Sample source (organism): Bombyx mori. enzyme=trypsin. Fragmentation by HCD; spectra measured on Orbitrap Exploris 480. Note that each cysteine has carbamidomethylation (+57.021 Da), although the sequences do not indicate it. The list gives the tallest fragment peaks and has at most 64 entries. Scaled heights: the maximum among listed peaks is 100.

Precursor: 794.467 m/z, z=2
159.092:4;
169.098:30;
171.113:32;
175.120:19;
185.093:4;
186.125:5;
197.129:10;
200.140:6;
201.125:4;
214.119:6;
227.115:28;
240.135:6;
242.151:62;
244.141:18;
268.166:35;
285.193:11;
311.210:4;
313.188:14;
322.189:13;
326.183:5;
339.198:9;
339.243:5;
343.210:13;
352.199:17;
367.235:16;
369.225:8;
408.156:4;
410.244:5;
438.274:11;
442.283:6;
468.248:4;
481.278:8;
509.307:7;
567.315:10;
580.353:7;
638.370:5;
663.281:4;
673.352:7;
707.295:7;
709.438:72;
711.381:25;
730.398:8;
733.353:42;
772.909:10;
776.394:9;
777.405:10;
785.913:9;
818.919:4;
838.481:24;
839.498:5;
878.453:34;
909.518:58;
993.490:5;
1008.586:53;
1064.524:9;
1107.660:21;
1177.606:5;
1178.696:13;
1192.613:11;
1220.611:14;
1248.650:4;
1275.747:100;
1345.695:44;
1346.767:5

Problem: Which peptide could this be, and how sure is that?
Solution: VAAAPAVVAEPAVVPAR
Est. probability: 0.99

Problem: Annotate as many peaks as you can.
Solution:
- y(1), 175.12
- y(3), 343.21
- y(4), 442.28
- y(7), 709.44
- y(8), 838.48
- y(9), 909.52
- y(10), 1008.59
- y(11), 1107.66
- y(12), 1178.70
- y(13), 1275.75
- b(2), 171.11
- b(3), 242.15
- b(4), 313.19
- b(5), 410.24
- b(6), 481.28
- b(7), 580.35
- y(3)-17, 326.18
- a(4), 285.19
- internal AP, 169.10
- internal VP, 197.13
- internal AAA, 214.12
- internal AAP, 240.14
- internal PAV, 268.17
- internal PAVV, 367.24
- internal PAVVA, 438.27
- internal PAVVAE, 567.32

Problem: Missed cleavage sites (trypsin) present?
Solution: Zero missed sites.

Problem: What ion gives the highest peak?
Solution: m/z 1275.747 represents y(13), namely the last 13 residues (PAVVAEPAVVPAR), charge 1+.

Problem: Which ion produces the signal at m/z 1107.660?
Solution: mz=1107.660; ion=y(11); description=the last 11 residues (VVAEPAVVPAR), charge 1+

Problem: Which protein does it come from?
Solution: Putative cuticle protein (BmorCPR68, C0H6R0), residues 111 to 127; the same sequence is also encoded elsewhere (other genes: 1).